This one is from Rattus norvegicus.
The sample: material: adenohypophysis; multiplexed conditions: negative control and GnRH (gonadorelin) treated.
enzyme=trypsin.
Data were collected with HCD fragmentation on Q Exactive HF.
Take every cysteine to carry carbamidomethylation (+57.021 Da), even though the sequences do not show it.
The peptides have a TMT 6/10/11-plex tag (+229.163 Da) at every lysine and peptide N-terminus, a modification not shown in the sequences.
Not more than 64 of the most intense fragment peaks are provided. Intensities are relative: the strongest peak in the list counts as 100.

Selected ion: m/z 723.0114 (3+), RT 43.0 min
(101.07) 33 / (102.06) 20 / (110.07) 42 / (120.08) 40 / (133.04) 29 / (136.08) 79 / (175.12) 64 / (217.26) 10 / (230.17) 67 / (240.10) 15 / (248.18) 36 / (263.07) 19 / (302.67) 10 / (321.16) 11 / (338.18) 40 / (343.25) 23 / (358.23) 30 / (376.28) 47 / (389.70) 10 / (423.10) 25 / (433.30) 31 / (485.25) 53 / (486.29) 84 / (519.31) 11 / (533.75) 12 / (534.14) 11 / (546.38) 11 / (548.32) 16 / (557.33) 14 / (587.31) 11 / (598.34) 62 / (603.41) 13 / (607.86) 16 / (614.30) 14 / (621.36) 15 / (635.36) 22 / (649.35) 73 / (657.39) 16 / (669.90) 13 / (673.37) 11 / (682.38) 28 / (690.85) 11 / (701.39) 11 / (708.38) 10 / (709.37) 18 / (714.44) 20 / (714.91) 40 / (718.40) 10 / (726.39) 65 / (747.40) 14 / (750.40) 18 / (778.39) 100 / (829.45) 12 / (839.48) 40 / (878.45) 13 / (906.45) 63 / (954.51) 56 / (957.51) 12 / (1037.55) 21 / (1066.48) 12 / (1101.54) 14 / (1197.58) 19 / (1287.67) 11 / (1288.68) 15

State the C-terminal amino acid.
That is arginine (R).

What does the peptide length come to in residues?
It has 14 residues.

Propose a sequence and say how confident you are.
QQYEQCM(+15.99)DLQLFYR
Reliability: almost certain

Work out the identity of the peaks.
b_4: 778.39
b_2: 486.29
immonium Y: 136.08
b_3: 649.35
tag ion: 230.17
y_5: 726.39
y_1: 175.12
b_5: 906.45
y_4: 598.34
y_7: 954.51
y_3: 485.25
y_2: 338.18
immonium F: 120.08
y_6: 839.48
immonium Q: 101.07
b_1: 358.23
immonium C(cam): 133.04
int. CM(+15.99)D: 423.10
y_8-CH4SO: 1037.55
immonium E: 102.06
y_9-CH4SO: 1197.58
int. M(+15.99)D: 263.07
a_4: 750.40
y_5-NH3: 709.37
a_3: 621.36
y_8: 1101.54
a_5: 878.45
b_6: 1066.48
y_2-NH3: 321.16

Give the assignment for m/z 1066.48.
The annotation at m/z 1066.48 is b_6, which stands for the first 6 residues (QQYEQC), charge 1+.

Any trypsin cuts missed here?
No missed sites.